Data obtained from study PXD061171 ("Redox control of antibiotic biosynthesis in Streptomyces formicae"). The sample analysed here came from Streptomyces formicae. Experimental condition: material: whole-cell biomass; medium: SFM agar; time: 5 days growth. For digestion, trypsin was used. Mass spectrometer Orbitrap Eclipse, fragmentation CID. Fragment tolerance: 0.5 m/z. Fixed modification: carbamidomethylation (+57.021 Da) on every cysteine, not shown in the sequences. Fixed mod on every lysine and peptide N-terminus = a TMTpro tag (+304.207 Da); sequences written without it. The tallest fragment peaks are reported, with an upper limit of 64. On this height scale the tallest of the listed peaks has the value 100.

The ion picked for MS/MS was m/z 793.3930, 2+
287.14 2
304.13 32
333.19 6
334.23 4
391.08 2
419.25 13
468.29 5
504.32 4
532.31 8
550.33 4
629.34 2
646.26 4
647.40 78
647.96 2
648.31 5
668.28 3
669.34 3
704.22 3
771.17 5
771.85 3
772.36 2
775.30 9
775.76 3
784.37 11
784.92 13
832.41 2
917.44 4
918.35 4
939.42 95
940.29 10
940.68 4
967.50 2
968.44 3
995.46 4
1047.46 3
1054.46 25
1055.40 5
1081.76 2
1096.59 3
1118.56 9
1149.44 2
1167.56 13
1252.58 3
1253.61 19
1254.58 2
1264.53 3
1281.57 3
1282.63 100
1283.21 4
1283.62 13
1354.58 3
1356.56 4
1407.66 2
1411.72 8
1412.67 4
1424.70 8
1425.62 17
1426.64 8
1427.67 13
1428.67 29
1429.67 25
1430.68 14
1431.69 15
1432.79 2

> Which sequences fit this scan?
NIDGQYTADER (prob. 99%)

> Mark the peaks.
| m/z | ion |
|---|---|
| 304.13 | y2 |
| 939.42 | y8 |
| 1054.46 | y9 |
| 532.31 | b2 |
| 647.40 | b3 |
| 832.41 | b5 |
| 995.46 | b6 |
| 1096.59 | b7 |
| 1282.63 | b9 |
| 1411.72 | b10 |
| 1149.44 | y10-H2O |
| 629.34 | b3-H2O |
| 1264.53 | b9-H2O |
| 504.32 | a2 |
| 967.50 | a6 |
| 419.25 | b1 or y3 |
| 1167.56 | y10 or b8 |
| 784.37 | prec-H2O(2+) |
| 940.29 | y8 isotope |
| 1055.40 | y9 isotope |
| 1412.67 | b10 isotope |

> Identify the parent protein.
Phosphoribosylformylglycinamidine synthase subunit PurQ (purQ, A0A291QBR7), residues 143 to 153.

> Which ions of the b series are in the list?
b2, b3, b5, b6, b7, b9 and b10.

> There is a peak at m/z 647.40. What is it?
m/z 647.40 is due to b3, that is, the first 3 residues (NID), charge 1+.